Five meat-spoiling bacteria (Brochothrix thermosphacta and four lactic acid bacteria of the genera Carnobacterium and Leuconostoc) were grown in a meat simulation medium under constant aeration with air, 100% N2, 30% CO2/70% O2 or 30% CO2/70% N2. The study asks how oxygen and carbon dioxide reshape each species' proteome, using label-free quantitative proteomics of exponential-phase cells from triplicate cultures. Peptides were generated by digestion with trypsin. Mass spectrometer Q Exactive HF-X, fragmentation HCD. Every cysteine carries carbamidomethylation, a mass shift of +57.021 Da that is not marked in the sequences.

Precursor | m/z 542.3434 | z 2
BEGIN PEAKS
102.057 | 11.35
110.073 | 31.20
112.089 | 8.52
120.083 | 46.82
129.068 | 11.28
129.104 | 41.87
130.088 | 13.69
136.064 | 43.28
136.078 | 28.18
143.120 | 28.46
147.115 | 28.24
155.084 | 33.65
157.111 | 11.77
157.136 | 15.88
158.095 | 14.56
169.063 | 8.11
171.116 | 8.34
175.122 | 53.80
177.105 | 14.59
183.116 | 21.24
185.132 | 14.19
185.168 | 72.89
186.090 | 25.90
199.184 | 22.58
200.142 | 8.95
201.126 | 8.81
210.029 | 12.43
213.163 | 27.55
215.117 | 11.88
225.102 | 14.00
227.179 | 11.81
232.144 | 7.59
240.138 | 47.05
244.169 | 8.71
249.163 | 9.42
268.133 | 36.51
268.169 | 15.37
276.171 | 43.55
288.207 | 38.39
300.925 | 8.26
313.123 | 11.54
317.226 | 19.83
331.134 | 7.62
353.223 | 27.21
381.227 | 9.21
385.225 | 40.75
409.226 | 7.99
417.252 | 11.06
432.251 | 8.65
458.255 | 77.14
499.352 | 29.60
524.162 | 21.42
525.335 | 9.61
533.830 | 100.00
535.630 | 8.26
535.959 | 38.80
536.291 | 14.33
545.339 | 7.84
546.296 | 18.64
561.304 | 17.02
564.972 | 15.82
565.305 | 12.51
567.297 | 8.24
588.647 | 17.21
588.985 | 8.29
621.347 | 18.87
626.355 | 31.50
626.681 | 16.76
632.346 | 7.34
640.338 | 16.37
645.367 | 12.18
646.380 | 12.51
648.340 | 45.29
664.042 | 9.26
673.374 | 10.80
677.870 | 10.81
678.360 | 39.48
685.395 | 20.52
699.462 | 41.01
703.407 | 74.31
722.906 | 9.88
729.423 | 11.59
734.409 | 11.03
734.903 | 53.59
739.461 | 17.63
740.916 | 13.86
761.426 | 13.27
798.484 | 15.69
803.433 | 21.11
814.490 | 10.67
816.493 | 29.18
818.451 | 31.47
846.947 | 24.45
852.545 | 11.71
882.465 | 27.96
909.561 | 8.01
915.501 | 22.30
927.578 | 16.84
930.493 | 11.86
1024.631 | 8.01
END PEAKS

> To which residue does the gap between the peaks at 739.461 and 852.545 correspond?
The residue matching the gap of 113.084 is leucine or isoleucine (L/I), residue mass 113.084.

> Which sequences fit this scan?
RIDLQLIGR (confidence 0.99)

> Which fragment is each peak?
175.122 y1 +R, 232.144 y2 +G, 699.462 y6, 814.490 y7 +D, 927.578 y8 +I, 385.225 b3 +RID, 739.461 b6 +LQL, 852.545 b7 +I, 909.561 b8 +G, 157.111 y1-H2O, 158.095 y1-NH3, 215.117 y2-NH3, 533.830 p-NH3++, 112.089 imm. R-NH3
Apparently also in the isolation window: GIPGISGIDTR, charge 2, m/z 543.31; its peaks: 171.116 b2, 268.169 b3, 276.171 y2, 561.304 y5, 648.340 y6, 761.426 y7, 818.451 y8, 915.501 y9